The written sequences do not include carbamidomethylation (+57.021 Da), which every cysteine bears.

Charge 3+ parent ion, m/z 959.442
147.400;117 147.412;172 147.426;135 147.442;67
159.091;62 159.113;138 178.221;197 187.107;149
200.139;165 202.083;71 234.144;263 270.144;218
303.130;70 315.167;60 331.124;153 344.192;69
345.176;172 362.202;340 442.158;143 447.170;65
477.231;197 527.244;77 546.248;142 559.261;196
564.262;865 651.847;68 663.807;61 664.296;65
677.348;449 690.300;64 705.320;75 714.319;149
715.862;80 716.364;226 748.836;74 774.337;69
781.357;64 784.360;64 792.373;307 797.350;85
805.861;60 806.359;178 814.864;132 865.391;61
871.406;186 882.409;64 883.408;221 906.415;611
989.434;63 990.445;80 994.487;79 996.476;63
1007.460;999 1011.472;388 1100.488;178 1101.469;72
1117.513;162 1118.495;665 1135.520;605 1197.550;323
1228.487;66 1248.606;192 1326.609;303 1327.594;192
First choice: VSTEESLHQWETSNIQTNDISDQSK, 99%
Chemical formula: C119H186N34O49
Bond coverage: 17 of 24
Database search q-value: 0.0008
Neutral mass: 2875.304 Da
Ions assigned: imm(W) 159.09 | a2 159.11 | b2 187.11 | int(SN) 202.08 | y2 234.14 | b3-H2O 270.14 | int(TSN) 303.13 | int(SNI) 315.17 | int(TND) 331.12 | y3-H2O 344.19 | y3-NH3 345.18 | y3 362.20 | int(STEE) 447.17 | y4 477.23 | b5 546.25 | y10-H2O 2+ 559.26 | y5 564.26 | b11 2+ 663.81 | y6 677.35 | b12-H2O 2+ 705.32 | b12 2+ 714.32 | b13-H2O 2+ 748.84 | y7 792.37 | b14-H2O 2+ 805.86 | b14-NH3 2+ 806.36 | b14 2+ 814.86 | b8-H2O 865.39 | b15 2+ 871.41 | b8 883.41 | y8 906.42 | y9-NH3 990.45 | y9 1007.46 | b9 1011.47 | b19 2+ 1100.49 | y10-H2O 1117.51 | y10-NH3 1118.50 | y10 1135.52 | b10 1197.55 | y11 1248.61 | b11 1326.61 | b11 M+1 1327.59

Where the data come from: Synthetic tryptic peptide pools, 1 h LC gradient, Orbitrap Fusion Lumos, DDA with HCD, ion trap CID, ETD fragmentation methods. Experimental condition: run type: standard; material: synthetic tryptic peptide pool. MS/MS fragmentation: HCD. The sample consists of synthetic peptides.